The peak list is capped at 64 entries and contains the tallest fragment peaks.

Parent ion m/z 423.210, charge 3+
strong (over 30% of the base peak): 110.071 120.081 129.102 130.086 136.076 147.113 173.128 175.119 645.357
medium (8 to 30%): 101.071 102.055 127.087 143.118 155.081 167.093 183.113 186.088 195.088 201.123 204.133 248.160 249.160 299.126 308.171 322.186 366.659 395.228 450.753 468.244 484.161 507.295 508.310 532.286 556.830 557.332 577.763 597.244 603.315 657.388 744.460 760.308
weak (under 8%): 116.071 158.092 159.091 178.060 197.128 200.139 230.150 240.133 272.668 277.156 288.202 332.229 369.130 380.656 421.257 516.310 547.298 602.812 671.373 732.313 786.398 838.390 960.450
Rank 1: VGH[+57.0215]MDYLFTK
Confidence: 45%
Not ruled out: [+57.0215]-VGHMDYLFTK (20%); VGHM[+57.0215]DYLFTK (5%)
Peak labels (best match): 110.071 [Imm-H], 116.071 [y(2)-NH3++], 120.081 [Imm-F], 129.102 [a(2)+], 130.086 [y(1)-NH3+], 136.076 [Imm-Y], 147.113 [y(1)+], 230.150 [y(2)-H2O+], 248.160 [y(2)+], 249.160 [internal YL-CO], 277.156 [internal YL], 299.126 [b(5)++], 380.656 [b(6)++], 395.228 [y(3)+], 508.310 [y(4)+], 597.244 [b(5)+], 671.373 [y(5)+], 732.313 [a(6)+], 760.308 [b(6)+], 786.398 [y(6)+]

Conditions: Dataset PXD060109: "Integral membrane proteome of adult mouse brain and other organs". Sampled organism(s): Mus musculus. Recorded for this sample: genotype: wild type; material: bladder; extract: integral membrane fraction (carbonate-extracted); time: adult. The protease used was trypsin.